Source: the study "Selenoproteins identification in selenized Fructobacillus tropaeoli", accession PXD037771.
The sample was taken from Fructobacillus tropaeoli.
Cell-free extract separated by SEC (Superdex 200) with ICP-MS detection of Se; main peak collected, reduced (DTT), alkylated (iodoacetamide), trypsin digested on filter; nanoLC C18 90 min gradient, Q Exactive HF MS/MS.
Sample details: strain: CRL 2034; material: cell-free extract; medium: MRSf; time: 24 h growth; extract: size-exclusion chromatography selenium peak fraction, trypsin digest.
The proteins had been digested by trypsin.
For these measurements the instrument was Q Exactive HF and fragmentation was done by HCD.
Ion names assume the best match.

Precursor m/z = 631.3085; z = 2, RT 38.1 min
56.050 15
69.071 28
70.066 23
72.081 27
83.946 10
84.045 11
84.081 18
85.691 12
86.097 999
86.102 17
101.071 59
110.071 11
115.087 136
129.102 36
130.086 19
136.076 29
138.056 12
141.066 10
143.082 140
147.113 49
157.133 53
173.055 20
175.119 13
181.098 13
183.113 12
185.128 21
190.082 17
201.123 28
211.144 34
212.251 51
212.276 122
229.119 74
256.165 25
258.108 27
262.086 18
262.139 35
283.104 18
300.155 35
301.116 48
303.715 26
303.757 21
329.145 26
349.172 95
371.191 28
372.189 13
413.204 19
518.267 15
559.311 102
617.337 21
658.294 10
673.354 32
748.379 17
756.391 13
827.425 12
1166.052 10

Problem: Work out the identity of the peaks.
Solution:
147.113 y1
262.139 y2
349.172 y3
559.311 y5
673.354 y6
143.082 b2
256.165 b3
371.191 b4
129.102 y1-H2O
130.086 y1-NH3
756.391 y7-CH4SO
827.425 y8-CH4SO
115.087 a2
157.133 AI-CO internal
183.113 LS-H2O internal
185.128 AI internal
201.123 LS internal
211.144 PL internal
229.119 ID internal
262.086 M[+15.9949]N internal
300.155 AID internal
413.204 PLSD internal
70.066 Imm-P
84.081 Imm-K-NH3
86.097 Imm-L/I

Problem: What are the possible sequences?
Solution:
* AAIDAM[+15.9949]NPLSDK (99%)
Probably mixed in: DGQVLMVQNTR/2 at m/z 630.82, with b2 173.055, y1 175.119, b3 301.116, y4 518.267, y5 617.337, y6 748.379